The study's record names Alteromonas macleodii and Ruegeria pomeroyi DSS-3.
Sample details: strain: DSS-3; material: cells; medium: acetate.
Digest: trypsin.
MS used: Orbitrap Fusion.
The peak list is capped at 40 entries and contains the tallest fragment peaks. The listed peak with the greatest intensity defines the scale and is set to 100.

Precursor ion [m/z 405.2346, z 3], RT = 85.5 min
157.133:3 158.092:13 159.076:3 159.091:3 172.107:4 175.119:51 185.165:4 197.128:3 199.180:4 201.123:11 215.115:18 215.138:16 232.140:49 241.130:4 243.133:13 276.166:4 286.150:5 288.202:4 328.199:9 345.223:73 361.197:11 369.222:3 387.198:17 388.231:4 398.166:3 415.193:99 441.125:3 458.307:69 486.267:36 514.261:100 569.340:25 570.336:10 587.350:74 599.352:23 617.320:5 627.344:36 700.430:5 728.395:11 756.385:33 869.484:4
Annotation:
y1 +R 175.119
y5 587.350
y6 +L 700.430
b2 +LE 243.133
b4 +DR 514.261
b5 +L 627.344
y1-NH3 158.092
y5-H2O 569.340
a2 215.138
a4 486.267
a5 599.352
Best match: LEDRLVDVVR - 90%
Elemental formula: C52H92N16O17 | Cleavages seen: 4 of 9 | Protein: Transcriptional regulator, LysR family (SPO2171, Q5LRF7)